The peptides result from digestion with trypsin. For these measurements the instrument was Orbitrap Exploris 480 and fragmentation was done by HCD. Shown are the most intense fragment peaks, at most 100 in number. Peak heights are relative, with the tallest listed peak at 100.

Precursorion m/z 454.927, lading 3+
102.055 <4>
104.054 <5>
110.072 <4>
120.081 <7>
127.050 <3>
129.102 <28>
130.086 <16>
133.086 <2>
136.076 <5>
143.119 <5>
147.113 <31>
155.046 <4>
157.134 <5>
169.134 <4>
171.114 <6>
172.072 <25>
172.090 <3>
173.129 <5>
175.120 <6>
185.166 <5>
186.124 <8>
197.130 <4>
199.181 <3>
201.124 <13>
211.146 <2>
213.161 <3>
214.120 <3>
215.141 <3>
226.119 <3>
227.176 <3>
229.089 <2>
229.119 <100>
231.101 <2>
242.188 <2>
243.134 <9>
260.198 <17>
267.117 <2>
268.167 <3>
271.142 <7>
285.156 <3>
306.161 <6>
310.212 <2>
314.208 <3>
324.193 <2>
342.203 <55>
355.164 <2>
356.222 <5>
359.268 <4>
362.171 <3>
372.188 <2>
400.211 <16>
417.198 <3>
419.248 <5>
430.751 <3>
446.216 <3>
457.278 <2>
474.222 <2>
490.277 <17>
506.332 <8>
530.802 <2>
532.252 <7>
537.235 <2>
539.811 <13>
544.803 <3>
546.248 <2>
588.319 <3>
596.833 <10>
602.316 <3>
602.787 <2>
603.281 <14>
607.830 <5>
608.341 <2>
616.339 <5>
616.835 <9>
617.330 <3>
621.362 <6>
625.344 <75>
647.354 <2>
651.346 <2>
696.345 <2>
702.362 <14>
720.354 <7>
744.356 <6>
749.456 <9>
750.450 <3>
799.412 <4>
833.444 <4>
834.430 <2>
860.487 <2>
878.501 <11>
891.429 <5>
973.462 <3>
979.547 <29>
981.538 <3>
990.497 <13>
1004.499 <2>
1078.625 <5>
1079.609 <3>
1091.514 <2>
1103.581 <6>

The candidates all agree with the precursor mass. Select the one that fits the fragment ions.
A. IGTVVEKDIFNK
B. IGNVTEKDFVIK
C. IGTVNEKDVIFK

B, peptide IGNVTEKDFVIK. b and y ions matched: 4 for A, 17 for B and 8 for C.

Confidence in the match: almost certain
Fragment ions: 147.113: y1, 260.198: y2, 359.268: y3, 506.332: y4, 621.362: y5, 749.456: y6, 878.501: y7, 979.547: y8, 490.277: y8²⁺, 1078.625: y9, 539.811: y9²⁺, 596.833: y10²⁺, 625.344: y11²⁺, 171.114: b2, 285.156: b3, 1004.499: b9, 1103.581: b10, 129.102: y1-H2O, 130.086: y1-NH3, 242.188: y2-H2O, 860.487: y7-H2O, 430.751: y7-H2O²⁺, 530.802: y9-H2O²⁺, 588.319: y10-NH3²⁺, 616.339: y11-H2O²⁺, 616.835: y11-NH3²⁺, 143.119: a2, 271.142: int GNV, 362.171: int DFV, 372.188: int GNVT, 474.222: int TEKD, 102.055: imm E, 120.081: imm F